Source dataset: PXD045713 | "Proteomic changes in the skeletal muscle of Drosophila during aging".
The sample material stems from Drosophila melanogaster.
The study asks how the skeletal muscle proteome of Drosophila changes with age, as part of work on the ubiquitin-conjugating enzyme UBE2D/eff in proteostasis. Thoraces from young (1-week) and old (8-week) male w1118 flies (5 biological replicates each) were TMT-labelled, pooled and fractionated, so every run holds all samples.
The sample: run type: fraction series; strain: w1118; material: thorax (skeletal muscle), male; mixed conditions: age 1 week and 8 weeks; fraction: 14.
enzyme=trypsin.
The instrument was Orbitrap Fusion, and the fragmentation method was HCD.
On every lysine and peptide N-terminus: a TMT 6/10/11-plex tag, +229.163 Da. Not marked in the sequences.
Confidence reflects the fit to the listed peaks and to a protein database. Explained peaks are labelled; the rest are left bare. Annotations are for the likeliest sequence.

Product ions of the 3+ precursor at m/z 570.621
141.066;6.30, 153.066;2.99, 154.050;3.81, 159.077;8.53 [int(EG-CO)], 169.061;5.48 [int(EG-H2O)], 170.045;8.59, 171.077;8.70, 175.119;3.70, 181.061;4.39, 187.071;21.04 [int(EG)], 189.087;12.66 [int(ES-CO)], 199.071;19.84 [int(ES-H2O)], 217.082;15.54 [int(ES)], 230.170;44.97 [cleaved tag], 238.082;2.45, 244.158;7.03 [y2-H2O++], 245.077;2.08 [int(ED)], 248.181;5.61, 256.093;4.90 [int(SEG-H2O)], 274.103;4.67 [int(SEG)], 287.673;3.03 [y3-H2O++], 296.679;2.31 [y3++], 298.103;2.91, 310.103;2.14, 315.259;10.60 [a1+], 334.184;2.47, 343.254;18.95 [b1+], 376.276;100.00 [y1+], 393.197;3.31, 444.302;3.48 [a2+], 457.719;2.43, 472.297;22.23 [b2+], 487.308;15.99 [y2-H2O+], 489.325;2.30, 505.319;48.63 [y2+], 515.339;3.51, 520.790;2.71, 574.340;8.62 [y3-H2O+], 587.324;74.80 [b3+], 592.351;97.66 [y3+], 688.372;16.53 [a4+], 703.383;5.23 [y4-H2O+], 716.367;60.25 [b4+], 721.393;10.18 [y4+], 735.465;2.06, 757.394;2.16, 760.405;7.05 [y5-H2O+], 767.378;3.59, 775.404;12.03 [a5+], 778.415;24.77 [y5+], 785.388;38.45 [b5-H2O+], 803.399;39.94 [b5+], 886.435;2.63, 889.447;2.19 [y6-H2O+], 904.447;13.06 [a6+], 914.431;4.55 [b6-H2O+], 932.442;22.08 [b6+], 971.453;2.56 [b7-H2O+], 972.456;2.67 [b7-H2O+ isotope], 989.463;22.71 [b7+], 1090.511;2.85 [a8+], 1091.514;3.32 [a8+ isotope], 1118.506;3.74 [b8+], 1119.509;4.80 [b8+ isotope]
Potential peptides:
1) IEDESEGESEK (firm, 99%)
Modifications: only the fixed ones; Elemental formula: C65[13C]8H118N14[15N]2O30; Calculated monoisotopic mass: 1708.8409 Da; Neutral mass: 1708.841 Da; Order not fixed by the main ion series: none